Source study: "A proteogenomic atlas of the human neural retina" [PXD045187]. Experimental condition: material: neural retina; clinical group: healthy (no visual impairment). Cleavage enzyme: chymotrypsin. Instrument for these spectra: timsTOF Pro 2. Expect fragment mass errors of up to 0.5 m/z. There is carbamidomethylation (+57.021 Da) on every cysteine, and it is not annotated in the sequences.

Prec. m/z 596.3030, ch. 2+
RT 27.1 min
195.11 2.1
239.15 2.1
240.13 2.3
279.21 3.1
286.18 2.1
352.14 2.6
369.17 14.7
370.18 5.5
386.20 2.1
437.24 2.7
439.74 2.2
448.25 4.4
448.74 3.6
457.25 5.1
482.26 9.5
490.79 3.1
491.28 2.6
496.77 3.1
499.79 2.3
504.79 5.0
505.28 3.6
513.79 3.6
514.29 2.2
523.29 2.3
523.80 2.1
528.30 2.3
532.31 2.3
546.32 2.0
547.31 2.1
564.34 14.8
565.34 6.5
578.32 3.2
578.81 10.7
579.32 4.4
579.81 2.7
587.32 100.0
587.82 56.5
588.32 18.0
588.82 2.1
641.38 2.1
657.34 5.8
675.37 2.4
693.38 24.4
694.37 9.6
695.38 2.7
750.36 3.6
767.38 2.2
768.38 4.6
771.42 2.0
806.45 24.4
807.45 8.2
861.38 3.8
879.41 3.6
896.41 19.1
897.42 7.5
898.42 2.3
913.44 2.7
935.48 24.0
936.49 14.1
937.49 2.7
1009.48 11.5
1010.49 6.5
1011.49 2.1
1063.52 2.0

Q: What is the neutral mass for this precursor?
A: The calculation (m/z − 1.00728) × 2 returns 1190.591 Da.

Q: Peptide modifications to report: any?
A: No, none to report.

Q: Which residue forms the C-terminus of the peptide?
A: Residue: phenylalanine (F).

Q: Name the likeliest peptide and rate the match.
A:
1. QQELERELF 99%

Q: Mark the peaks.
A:
587.32  precursor-H2O²⁺
693.38  y5
806.45  y6
935.48  y7
896.41  b7-NH3
564.34  y4
369.17  b3-NH3
936.49  y7 iso1
1009.48  b8-NH3
694.37  y5 iso1
482.26  b4-NH3
807.45  y6 iso1
897.42  b7-NH3 iso1
565.34  y4 iso1
1010.49  b8-NH3 iso1
279.21  y2
913.44  b7
675.37  y5-H2O
240.13  b2-NH3
767.38  b6-NH3
386.20  b3
239.15  b2-H2O
547.31  y4-NH3
1063.52  y8
546.32  y4-H2O